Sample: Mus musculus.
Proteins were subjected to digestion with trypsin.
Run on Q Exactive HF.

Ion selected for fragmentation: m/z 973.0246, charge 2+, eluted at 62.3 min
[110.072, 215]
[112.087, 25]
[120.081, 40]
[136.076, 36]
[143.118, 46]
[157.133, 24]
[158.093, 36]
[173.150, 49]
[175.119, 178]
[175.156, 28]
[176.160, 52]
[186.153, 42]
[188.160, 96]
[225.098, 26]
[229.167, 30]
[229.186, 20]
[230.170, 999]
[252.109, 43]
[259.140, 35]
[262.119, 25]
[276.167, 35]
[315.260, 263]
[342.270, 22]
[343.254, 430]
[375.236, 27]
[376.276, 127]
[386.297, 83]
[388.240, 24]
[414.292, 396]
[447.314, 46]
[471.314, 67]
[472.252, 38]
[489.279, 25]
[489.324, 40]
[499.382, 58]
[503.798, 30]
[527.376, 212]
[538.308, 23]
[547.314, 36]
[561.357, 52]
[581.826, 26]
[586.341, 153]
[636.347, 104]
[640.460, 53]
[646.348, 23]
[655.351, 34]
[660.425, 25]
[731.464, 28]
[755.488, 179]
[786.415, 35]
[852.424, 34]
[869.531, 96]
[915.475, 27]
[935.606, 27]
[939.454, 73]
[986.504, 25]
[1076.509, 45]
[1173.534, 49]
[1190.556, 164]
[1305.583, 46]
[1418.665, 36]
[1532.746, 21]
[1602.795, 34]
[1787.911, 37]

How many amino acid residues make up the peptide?
The peptide has 15 residues.

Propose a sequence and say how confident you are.
(+229.16)-LALLDNHSSEFNVTR, 0.99

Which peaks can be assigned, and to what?
y1 at 175.12 | y2 at 276.17 | y3 at 375.24 | y4 at 489.28 | y5 at 636.35 | y7 at 852.42 | y8 at 939.45 | y9 at 1076.51 | y10 at 1190.56 | y11 at 1305.58 | y12 at 1418.67 | y14 at 1602.80 | b1 at 343.25 | b2 at 414.29 | b3 at 527.38 | b4 at 640.46 | b5 at 755.49 | b6 at 869.53 | b7^2 at 503.80 | b8^2 at 547.31 | b10^2 at 655.35 | y1-17 at 158.09 | y2-17 at 259.14 | y4-17 at 472.25 | y10-17 at 1173.53 | b8-18^2 at 538.31 | b9-18^2 at 581.83 | b10-18^2 at 646.35 | a1 at 315.26 | a2 at 386.30 | a3 at 499.38 | int(HS) at 225.10 | int(NH) at 252.11 | int(FN) at 262.12 | imm H at 110.07 | imm R-17 at 112.09 | imm F at 120.08 | tag ion at 230.17
Likely also present: (+229.16)-LQDAEEAVEAVNAK(+229.16), 2+, precursor 973.04. Ions: y1 at 376.28 | y2 at 447.31 | b2 at 471.31 | y3 at 561.36 | b3 at 586.34 | y4 at 660.43 | y5 at 731.46 | b7 at 986.50